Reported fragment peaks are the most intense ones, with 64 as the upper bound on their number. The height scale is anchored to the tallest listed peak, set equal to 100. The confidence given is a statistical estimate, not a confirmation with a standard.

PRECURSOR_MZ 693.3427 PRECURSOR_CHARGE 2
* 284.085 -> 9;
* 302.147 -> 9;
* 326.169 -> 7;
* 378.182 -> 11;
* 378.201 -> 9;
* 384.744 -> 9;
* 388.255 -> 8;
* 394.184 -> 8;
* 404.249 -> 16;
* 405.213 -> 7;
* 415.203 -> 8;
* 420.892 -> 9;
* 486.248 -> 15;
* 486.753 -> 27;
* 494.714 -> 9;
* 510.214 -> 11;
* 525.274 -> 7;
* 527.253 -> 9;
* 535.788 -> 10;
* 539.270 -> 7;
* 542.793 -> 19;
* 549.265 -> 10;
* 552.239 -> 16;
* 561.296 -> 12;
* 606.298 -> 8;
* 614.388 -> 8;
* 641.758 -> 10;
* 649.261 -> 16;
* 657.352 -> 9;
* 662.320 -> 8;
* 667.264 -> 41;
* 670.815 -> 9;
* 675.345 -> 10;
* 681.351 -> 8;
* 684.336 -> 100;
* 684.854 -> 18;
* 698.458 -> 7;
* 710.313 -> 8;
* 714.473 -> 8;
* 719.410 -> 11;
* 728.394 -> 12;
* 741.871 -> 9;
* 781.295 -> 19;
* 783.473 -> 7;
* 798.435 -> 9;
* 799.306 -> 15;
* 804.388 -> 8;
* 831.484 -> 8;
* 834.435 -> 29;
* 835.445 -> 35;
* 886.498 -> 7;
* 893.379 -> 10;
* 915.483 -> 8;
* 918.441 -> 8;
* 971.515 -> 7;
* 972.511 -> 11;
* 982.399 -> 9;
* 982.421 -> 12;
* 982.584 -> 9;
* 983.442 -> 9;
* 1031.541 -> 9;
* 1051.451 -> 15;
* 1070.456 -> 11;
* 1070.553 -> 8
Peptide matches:
  (cam)-EDLHDMLASLGK (confidence 0.30)
  E(cam)DLHDMLASLGK (confidence 0.05)
Positional isomers that this scan does not fully resolve.
Fragment matches, taking the likeliest candidate:
284.085	b2-H2O
404.249	y4
486.248	y9 2+
542.793	y10 2+
552.239	b4
649.261	b5-H2O
667.264	b5
684.336	precursor-H2O 2+
719.410	y7
834.435	y8
893.379	b7-H2O
982.421	b8
1051.451	b9-H2O

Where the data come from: This sample is of Homo sapiens origin. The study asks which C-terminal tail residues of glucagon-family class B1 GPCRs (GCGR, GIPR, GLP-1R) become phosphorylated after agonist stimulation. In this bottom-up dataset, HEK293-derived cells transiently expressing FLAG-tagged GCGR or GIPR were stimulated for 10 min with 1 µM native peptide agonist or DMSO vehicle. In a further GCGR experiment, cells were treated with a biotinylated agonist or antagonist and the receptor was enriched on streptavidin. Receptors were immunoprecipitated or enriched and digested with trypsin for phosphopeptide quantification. Recorded for this sample: strain: FreeStyle 293-F; material: cells; treatment: glucagon (1-29); dose: 1 µM; time: 10 min. Protein cleavage by trypsin.